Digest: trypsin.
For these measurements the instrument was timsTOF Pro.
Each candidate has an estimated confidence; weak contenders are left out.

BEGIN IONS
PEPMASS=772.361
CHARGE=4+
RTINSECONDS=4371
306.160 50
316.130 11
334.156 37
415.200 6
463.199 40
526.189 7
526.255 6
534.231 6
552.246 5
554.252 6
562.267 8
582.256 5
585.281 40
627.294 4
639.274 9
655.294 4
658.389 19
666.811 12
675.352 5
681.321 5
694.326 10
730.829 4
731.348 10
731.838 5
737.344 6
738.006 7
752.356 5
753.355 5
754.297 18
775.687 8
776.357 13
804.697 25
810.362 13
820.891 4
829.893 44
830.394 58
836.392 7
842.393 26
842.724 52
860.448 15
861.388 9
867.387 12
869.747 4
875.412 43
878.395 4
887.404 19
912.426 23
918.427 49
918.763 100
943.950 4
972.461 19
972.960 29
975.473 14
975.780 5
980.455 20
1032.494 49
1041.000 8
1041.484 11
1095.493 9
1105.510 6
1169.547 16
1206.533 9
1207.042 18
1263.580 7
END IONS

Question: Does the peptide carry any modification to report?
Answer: No, none.

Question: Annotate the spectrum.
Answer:
- y(5), 658.39
- y(7), 860.45
- y(8), 975.47
- y(9), 1032.49
- y(10), 1169.55
- y(10)^2, 585.28
- y(11)^2, 666.81
- y(15)^2, 829.89
- y(16)^2, 887.40
- y(17)^2, 943.95
- y(18)^2, 972.46
- y(19)^3, 694.33
- y(20)^2, 1105.51
- y(20)^3, 737.34
- y(21)^3, 775.69
- y(22)^2, 1206.53
- y(22)^3, 804.70
- y(24)^3, 875.41
- y(25)^3, 918.43
- y(26)^3, 980.46
- b(2), 334.16
- b(3), 463.20
- b(4), 562.27
- b(5), 675.35
- b(15)^2, 842.39
- y(15)-18^2, 820.89
- y(16)-18^2, 878.40
- a(2), 306.16
- int(WE), 316.13
- int(WEV), 415.20
- y(15)^2+i, 830.39
- y(25)^3+i, 918.76
- y(18)^2+i, 972.96
- y(22)^2+i, 1207.04

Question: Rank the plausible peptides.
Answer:
1) FWEVISDEHGIDPTGAYHGDSDLQLER (0.99)